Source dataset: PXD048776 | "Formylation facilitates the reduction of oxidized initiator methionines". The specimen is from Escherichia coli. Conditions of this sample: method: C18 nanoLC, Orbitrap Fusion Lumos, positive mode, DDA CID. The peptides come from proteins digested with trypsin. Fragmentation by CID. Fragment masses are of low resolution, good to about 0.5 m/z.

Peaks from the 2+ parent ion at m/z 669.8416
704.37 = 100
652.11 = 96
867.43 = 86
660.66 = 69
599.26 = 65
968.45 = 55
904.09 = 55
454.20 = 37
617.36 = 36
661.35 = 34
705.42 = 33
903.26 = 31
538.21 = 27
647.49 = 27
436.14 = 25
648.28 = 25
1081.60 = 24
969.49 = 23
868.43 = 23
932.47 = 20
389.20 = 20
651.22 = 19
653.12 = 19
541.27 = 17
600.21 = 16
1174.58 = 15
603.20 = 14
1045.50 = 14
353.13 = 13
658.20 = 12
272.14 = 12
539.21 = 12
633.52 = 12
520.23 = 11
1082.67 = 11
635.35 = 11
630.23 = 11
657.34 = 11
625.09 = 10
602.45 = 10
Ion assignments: [(389.20, "y3 +LEK"), (617.36, "y5 +EV"), (704.37, "y6 +S"), (867.43, "y7 +Y"), (968.45, "y8 +T"), (1081.60, "y9 +L"), (541.27, "y9^2+"), (635.35, "b5"), (353.13, "b3-H2O"), (454.20, "b4-H2O"), (932.47, "b8-H2O"), (1045.50, "b9-H2O"), (1174.58, "b10-H2O"), (660.66, "precursor-H2O^2+"), (705.42, "y6 isotope"), (868.43, "y7 isotope"), (969.49, "y8 isotope"), (1082.67, "y9 isotope")]
Call: EQLTYSEVLEK
Match probability: 99%
Share of listed intensity explained: 52%; Cleavages seen: 6 of 10; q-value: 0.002; Source protein: Uridylate kinase (pyrH, P0A7F1); Residues: 185-195; Neutral mass: 1337.669 Da; Termini: one end was not made by the enzyme; Residues the ladder does not order: E1-Q2, E7-V8, L9-K11